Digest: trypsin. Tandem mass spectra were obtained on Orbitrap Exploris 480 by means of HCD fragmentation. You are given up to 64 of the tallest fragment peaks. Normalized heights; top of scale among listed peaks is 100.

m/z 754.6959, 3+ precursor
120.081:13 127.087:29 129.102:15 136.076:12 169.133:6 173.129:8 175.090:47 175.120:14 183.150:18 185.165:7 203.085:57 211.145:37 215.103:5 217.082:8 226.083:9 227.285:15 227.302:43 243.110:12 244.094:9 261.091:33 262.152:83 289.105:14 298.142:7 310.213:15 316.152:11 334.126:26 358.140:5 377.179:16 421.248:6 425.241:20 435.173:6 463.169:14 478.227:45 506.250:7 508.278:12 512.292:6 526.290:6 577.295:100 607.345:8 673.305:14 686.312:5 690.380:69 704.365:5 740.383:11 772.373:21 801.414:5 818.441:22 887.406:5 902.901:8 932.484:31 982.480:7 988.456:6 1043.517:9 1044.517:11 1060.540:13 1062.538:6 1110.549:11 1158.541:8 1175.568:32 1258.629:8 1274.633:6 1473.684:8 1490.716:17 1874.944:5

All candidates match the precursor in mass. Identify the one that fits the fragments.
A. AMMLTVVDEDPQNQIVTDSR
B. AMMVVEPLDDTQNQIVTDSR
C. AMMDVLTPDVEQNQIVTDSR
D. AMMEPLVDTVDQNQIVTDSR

D, peptide AMMEPLVDTVDQNQIVTDSR. Number of matched b and y ions: 11 for A, 11 for B, 11 for C and 19 for D.

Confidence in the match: 0.99
Identified fragments: 577.295 [y5+], 262.152 [y2+], 690.380 [y6+], 203.085 [b2+], 175.090 [a2+], 478.227 [y4+], 211.145 [int. PL], 261.091 [int. ME], 1175.568 [y10+], 932.484 [y8+], 334.126 [b3+], 818.441 [y7+], 772.373 [b7+], 425.241 [int. PLVD], 183.150 [int. PL-CO], 1490.716 [y13+], 377.179 [y3+], 310.213 [int. PLV], 175.120 [y1+], 673.305 [b6+], 463.169 [b4+], 1060.540 [y9+], 243.110 [int. QN], 1044.517 [y9-NH3+ isotope], 316.152 [int. VDT], 244.094 [int. DQ], 1043.517 [y9-NH3+], 217.082 [int. DT], 1158.541 [y10-NH3+], 1473.684 [y13-NH3+], 298.142 [int. VDT-H2O], 526.290 [int. PLVDT], 435.173 [a4+], 988.456 [b9+], 1274.633 [y11+], 801.414 [y7-NH3+], 887.406 [b8+], 215.103 [int. VD]